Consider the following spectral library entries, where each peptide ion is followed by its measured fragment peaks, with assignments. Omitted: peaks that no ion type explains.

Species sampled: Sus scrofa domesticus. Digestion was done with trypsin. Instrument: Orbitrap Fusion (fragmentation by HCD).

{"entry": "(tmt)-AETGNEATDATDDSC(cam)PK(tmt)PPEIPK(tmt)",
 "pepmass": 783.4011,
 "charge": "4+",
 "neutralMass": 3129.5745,
 "mz": [102.055,217.082,227.102,230.170,237.168,244.092,270.108,288.118,301.206,324.155,376.275,430.249,437.239,455.284,455.317,473.328,513.290,531.296,586.411,588.318,615.347,682.439,702.362,762.448,778.469,803.408,805.969,812.505,831.402,863.479,874.447,902.440,909.560,920.993,971.521,972.021,1003.491,1118.515],
 "h": [6,9,9,50,8,8,10,9,5,14,16,14,7,41,19,100,5,13,15,18,10,46,53,6,5,10,10,12,43,8,6,26,54,10,7,10,10,13],
 "ann": ["E immonium","internal TD","internal PE","whole tag","y2²⁺","internal NE","internal ETG-H2O","internal ETG","b1","internal PPE","y1","b2","internal PPEI","y6²⁺","y2-H2O","y2","b3-H2O","b3","y3","b4","internal C(cam)PK(tmt)","y8²⁺","b5","y9²⁺","internal PK(tmt)PPE","a6","y10²⁺","y5","b6","y11²⁺","a7","b7","y6","y12²⁺","y13²⁺","y13²⁺+i","b8","b9"]}
Estimated confidence: 99%

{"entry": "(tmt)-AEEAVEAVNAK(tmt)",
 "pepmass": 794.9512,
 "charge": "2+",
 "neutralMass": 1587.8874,
 "mz": [230.170,273.212,301.207,376.275,402.255,430.249,447.313,531.295,559.292,561.355,602.336,630.328,660.422,729.397,731.460,785.945,786.439,858.438,860.502,929.475,959.570,1028.543,1030.603,1142.585],
 "h": [100,10,18,33,6,22,15,9,24,20,6,29,10,19,13,5,10,27,13,28,8,13,7,5],
 "ann": ["whole tag","a1","b1","y1","a2","b2","y2","a3","b3","y3","a4","b4","y4","b5","y5","precursor-H2O²⁺","precursor-NH3²⁺","b6","y6","b7","y7","b8","y8","b9"]}
Estimated confidence: 99%